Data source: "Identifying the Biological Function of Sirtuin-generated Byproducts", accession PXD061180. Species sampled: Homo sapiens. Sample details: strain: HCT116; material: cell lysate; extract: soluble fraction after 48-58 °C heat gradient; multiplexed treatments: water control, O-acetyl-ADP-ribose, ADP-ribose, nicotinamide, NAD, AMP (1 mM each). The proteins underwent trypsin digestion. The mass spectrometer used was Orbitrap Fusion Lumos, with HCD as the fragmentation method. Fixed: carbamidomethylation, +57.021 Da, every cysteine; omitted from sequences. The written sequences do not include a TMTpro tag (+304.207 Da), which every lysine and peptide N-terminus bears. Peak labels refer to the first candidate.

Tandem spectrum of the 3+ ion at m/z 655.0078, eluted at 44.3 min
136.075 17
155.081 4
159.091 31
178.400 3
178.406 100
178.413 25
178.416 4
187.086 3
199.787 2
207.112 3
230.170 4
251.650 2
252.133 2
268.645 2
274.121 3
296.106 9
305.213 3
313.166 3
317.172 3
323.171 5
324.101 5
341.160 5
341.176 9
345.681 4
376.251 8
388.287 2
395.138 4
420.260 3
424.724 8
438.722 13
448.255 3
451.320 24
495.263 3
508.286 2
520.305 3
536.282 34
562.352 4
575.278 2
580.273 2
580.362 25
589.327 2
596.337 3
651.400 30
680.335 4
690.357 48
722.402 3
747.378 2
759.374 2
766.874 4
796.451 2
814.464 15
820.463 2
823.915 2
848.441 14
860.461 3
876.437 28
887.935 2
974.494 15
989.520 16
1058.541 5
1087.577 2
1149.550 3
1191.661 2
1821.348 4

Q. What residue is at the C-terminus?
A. Lysine (K).

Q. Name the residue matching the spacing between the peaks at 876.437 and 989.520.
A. The residue mass of leucine or isoleucine (L/I) is 113.084, which matches the gap of 113.083.

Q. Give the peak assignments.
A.
| m/z | ion |
|---|---|
| 451.320 | y(1) +K |
| 580.362 | y(2) +E |
| 651.400 | y(3) +A |
| 814.464 | y(4) +Y |
| 974.494 | y(5) +C |
| 1087.577 | y(6) +I |
| 376.251 | b(1) +A |
| 536.282 | b(2) +C |
| 690.357 | b(4) +PG |
| 876.437 | b(5) +W |
| 989.520 | b(6) +I |
| 1149.550 | b(7) +C |
| 562.352 | y(2)-H2O |
| 796.451 | y(4)-H2O |
| 508.286 | a(2) |
| 848.441 | a(5) |
| 155.081 | PG internal |
| 274.121 | IC internal |
| 296.106 | CY-CO internal |
| 324.101 | CY internal |
| 341.160 | PGW internal |
| 395.138 | CYA internal |
| 136.075 | Y immonium |
| 159.091 | W immonium |
| 305.213 | intact tag |

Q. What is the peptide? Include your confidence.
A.
1. ACPGWICYAEK, 0.99

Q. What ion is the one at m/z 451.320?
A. Ion: y(1). m/z: 451.320. Corresponds to the last residue (K), charge 1+.

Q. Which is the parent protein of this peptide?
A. Cytosolic iron-sulfur assembly component 3 (CIAO3, Q9H6Q4), residues 189 to 199.

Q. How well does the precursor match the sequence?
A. The theoretical value, m/z 655.0069, yields a relative error of +1.4 ppm.

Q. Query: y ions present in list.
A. y1, y2, y3, y4, y5 and y6.